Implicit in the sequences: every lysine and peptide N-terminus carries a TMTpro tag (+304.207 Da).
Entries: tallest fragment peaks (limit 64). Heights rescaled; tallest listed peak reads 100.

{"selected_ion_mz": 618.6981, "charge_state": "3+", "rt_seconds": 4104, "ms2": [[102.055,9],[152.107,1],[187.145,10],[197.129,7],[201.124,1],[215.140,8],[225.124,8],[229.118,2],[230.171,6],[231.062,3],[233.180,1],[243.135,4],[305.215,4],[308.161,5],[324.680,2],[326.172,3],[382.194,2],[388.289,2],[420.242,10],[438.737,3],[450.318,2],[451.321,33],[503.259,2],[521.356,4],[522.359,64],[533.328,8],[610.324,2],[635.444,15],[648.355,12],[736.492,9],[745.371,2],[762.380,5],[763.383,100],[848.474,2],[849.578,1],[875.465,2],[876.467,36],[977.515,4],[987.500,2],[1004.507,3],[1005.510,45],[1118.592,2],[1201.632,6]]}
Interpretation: DIDDLELTLAK (99%)
Calculated mass: 1853.0643 Da; Precursor error: +4.4 ppm; Intensity explained: 90%; Cleavages seen: 10 of 10; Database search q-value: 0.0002; Stretches of unproven order: none
Fragment ions:
imm(E) 102.06
LT-CO internal 187.15
LT-H2O internal 197.13
ID-CO internal 201.12
LT internal 215.14
LE-H2O internal 225.12
ID internal 229.12
DD internal 231.06
LE internal 243.14
whole tag 305.22
b1 420.24
y1 451.32
y2 522.36
b2 533.33
y3 635.44
b3 648.36
y4 736.49
b4-H2O 745.37
b4 763.38
a5 848.47
y5 849.58
b5 876.47
a6 977.52
b6-H2O 987.50
b6 1005.51
b7 1118.59
b8-H2O 1201.63

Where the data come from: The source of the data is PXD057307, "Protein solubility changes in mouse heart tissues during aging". The sample was sourced from Mus musculus. The sample: material: heart tissue; fraction: 31. The peptides result from digestion with trypsin. Setup: Q Exactive HF, HCD.